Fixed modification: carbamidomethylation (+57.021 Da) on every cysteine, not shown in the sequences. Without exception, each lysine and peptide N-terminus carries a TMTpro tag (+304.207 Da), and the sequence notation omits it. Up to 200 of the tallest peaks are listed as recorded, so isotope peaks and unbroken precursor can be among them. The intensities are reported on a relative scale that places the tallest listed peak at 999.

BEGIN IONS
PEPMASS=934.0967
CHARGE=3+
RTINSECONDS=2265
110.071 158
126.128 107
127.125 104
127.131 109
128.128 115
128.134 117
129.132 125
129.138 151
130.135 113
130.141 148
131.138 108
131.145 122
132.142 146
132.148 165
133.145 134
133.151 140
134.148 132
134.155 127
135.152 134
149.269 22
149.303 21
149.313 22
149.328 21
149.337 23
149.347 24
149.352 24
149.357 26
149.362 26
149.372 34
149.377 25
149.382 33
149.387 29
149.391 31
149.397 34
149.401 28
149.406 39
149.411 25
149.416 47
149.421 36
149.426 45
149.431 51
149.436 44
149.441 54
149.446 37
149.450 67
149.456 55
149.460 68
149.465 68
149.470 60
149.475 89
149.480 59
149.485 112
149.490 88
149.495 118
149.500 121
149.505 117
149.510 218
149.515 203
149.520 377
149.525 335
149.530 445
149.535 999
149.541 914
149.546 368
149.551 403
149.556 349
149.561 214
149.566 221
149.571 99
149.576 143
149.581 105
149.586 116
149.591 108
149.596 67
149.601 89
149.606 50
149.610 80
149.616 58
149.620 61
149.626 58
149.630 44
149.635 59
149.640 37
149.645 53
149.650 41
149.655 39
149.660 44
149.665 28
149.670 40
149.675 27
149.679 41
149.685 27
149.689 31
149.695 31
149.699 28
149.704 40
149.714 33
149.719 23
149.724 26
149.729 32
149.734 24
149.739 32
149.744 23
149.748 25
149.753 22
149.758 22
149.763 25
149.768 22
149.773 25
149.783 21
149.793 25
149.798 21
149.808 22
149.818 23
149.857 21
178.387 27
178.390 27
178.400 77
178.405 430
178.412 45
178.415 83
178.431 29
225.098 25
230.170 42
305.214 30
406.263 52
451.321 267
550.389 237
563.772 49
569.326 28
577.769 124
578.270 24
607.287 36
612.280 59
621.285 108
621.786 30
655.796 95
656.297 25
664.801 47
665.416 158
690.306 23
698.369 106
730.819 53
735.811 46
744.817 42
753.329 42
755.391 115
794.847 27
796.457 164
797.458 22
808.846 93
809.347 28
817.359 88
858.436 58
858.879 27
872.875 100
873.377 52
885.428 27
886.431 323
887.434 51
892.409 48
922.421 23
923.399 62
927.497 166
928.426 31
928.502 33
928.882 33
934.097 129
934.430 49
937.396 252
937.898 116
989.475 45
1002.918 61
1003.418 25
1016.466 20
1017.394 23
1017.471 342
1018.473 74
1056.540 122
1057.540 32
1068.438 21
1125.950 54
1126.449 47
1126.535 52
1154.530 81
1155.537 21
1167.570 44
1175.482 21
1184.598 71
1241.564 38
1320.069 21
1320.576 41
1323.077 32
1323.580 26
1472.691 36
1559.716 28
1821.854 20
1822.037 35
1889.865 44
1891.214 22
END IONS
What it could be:
- TYEGMMHSSCQQEMMDVK, 99%
PTMs: only the fixed ones; Theoretical neutral mass: 2799.2655 Da; Precursor mass error: +1.0 ppm; Backbone bonds with an ion: 17 of 17; Protein match: Acyl-protein thioesterase 1 (LYPLA1, O75608); Location: 202-219; Observed mass: 2799.268 Da; Stretches of unproven order: none
Fragment ions:
ion	m/z
b6	1017.471
b5	886.431
y1	451.321
b13²⁺	937.396
y2	550.389
y5	927.497
reporter	132.148
y4	796.457
y3	665.416
immonium H	110.071
reporter	129.138
reporter	130.141
reporter	132.142
reporter	133.151
reporter	133.145
reporter	135.152
reporter	134.148
prec³⁺	934.097
reporter	134.155
reporter	129.132
b7²⁺	577.769
y6	1056.540
reporter	131.145
reporter	128.134
b13²⁺ 13C	937.898
b4	755.391
reporter	128.128
reporter	130.135
reporter	127.131
reporter	131.138
b8²⁺	621.285
reporter	126.128
b3	698.369
reporter	127.125
b12²⁺	872.875
b9-H2O²⁺	655.796
b11²⁺	808.846
b7	1154.530
b6 13C	1018.473
y7	1184.598
b14²⁺	1002.918
b8-H2O²⁺	612.280
a5	858.436
b16²⁺	1125.950
a7	1126.535
b1	406.263
b12²⁺ 13C	873.377
b5 13C	887.434
prec³⁺ 13C	934.430
y12²⁺	892.409
b16²⁺ 13C	1126.449
b9²⁺	664.801
b10-H2O²⁺	735.811
a6	989.475
y7-NH3	1167.570
b10²⁺	744.817
b8	1241.564
y9	1472.691
b13-NH3²⁺	928.882
y5 13C	928.502
y6 13C	1057.540
prec-NH3³⁺	928.426
intact tag	305.214
b8²⁺ 13C	621.786
b11²⁺ 13C	809.347
y10	1559.716
b2	569.326
b14²⁺ 13C	1003.418
b9-H2O²⁺ 13C	656.297
b7²⁺ 13C	578.270
y4 13C	797.458
b17²⁺	1175.482
b15²⁺	1068.438
b7 13C	1155.537

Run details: Sample source (organism): Homo sapiens. For digestion, trypsin was used. Fragment spectra were generated by HCD and measured on Orbitrap Fusion Lumos.